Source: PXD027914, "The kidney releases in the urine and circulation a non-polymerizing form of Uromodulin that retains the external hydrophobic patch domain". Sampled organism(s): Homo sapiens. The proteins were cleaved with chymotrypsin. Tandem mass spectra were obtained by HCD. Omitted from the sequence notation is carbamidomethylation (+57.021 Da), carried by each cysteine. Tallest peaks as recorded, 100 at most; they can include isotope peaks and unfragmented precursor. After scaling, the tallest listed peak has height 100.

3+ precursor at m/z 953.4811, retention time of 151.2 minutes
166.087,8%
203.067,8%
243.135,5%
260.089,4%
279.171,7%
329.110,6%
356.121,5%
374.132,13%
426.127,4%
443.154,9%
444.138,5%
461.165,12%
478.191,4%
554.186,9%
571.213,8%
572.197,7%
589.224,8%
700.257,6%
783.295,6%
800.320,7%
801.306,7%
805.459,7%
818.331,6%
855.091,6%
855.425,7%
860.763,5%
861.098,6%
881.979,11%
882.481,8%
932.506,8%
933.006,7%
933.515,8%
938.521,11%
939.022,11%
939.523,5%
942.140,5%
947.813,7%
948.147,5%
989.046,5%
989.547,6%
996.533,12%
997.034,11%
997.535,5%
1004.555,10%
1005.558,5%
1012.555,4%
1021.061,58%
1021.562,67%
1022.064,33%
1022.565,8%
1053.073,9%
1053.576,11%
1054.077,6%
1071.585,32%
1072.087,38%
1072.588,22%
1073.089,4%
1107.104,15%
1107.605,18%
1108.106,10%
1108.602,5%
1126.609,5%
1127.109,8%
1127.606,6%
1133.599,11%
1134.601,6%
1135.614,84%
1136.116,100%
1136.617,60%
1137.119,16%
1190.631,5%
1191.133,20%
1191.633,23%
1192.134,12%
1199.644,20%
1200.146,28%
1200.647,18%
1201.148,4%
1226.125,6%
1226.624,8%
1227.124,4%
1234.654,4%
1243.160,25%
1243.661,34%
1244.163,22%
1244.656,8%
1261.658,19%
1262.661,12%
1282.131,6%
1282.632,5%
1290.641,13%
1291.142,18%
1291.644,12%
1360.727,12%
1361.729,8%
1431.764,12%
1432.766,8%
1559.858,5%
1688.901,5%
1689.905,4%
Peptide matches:
#1 SDGNSQGATPAAIEKAVQEAQRAGIEIF - very high, 99%
Elemental formula: C121H196N36O44
Calculated monoisotopic mass: 2857.4206 Da
Precursor error: +0.3 ppm
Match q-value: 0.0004
From protein: Collagen alpha-1(VI) chain (COL6A1, P12109)
Position in protein: 943-970
Organism: Homo sapiens
Peak labels: y1 at 166.09 | b2 at 203.07 | IE internal at 243.14 | b3 at 260.09 | y2 at 279.17 | b4-H2O at 356.12 | b4 at 374.13 | b5-H2O at 443.15 | b5-NH3 at 444.14 | b5 at 461.17 | b6-H2O at 571.21 | b6-NH3 at 572.20 | b6 at 589.22 | b8-NH3 at 700.26 | b9-H2O at 800.32 | b9-NH3 at 801.31 | y7 at 805.46 | b9 at 818.33 | y8 at 933.52 | p-NH3^3 at 947.81 | p-NH3^3 iso1 at 948.15 | y9 at 1004.56 | y9 iso1 at 1005.56 | y19-NH3^2 at 1012.56 | y19^2 at 1021.06 | y19^2 iso1 at 1021.56 | y19^2 iso2 at 1022.06 | y19^2 iso3 at 1022.57 | y20^2 at 1071.59 | y20^2 iso1 at 1072.09 | y20^2 iso2 at 1072.59 | y20^2 iso3 at 1073.09 | y21^2 at 1107.10 | y21^2 iso1 at 1107.61 | y21^2 iso2 at 1108.11 | y21^2 iso3 at 1108.60 | y22-H2O^2 at 1126.61 | y22-NH3^2 at 1127.11 | y22-NH3^2 iso1 at 1127.61 | y10 at 1133.60 | y10 iso1 at 1134.60 | y22^2 at 1135.61 | y22^2 iso1 at 1136.12 | y22^2 iso2 at 1136.62 | y22^2 iso3 at 1137.12 | y23-H2O^2 at 1190.63 | y23-NH3^2 at 1191.13 | y23-NH3^2 iso1 at 1191.63 | y23-NH3^2 iso2 at 1192.13 | y23^2 at 1199.64 | y23^2 iso1 at 1200.15 | y23^2 iso2 at 1200.65 | y23^2 iso3 at 1201.15 | b25^2 at 1226.13 | b25^2 iso1 at 1226.62 | b25^2 iso2 at 1227.12 | y24-NH3^2 at 1234.65 | y24^2 at 1243.16 | y24^2 iso1 at 1243.66 | y24^2 iso2 at 1244.16 | y24^2 iso3 at 1244.66 | y11 at 1261.66 | y11 iso1 at 1262.66 | b26-NH3^2 at 1282.13 | b26-NH3^2 iso1 at 1282.63 | b26^2 at 1290.64 | b26^2 iso1 at 1291.14 | b26^2 iso2 at 1291.64 | y12 at 1360.73 | y12 iso1 at 1361.73 | y13 at 1431.76 | y13 iso1 at 1432.77 | y14 at 1559.86 | y15 at 1688.90 | y15 iso1 at 1689.91